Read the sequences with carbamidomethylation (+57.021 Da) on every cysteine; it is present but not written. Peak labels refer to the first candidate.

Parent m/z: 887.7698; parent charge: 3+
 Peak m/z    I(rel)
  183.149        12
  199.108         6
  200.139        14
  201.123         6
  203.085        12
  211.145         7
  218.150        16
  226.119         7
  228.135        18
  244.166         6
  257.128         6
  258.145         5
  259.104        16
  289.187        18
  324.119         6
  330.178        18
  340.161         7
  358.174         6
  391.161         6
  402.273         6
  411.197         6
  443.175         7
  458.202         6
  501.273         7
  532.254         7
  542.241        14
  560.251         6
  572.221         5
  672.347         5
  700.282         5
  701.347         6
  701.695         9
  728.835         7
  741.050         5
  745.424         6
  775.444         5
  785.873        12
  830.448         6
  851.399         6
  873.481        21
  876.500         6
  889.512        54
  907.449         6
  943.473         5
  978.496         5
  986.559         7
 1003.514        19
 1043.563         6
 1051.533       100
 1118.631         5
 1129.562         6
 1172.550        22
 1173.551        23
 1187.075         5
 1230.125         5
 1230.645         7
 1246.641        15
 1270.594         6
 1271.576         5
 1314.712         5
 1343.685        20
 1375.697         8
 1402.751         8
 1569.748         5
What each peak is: y2 218.150 | y3 289.187 | y4 402.273 | y7 775.444 | y13 1402.751 | y15²⁺ 830.448 | y19²⁺ 1051.533 | y21²⁺ 1129.562 | y24²⁺ 1230.125 | b2 203.085 | b7 560.251 | b23²⁺ 1187.075 | y2-H2O 200.139 | y2-NH3 201.123 | y9-NH3 1043.563 | y12-NH3 1314.712 | y17-H2O²⁺ 943.473 | b6-H2O 443.175 | b7-H2O 542.241 | a7 532.254 | internal SGGG 259.104 | internal QATG 358.174 | internal PTDEE 572.221 | internal PTDEEQ 700.282
Leading candidate: MASGGGVPTDEEQATGLEREIMLAAK
Est. probability: 0.90
Modifications: none
Theoretical neutral mass: 2660.2786 Da
Error: +3.4 ppm
Share of listed intensity explained: 41%
Cleavages seen: 9 of 25
Protein: Cytochrome c oxidase subunit 5B, mitochondrial (COX5B, P10606)
Location: 31-56
Organism: Homo sapiens
Precursor neutral mass: 2660.288 Da
Stretches of unproven order: M1-A2, S3-G5, G6-V7, P8-E11, E12-Q13, A14-R19, E20-M22, A25-K26

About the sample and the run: Sample organism: Homo sapiens. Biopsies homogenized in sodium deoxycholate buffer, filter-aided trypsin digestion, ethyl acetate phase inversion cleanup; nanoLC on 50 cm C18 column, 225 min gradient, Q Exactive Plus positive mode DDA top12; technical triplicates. Sample conditions: material: colon mucosa biopsy; clinical group: rheumatoid arthritis, gastrointestinal healthy; method: label-free LC-MS/MS, Q Exactive Plus, positive DDA. The data were collected using HCD fragmentation.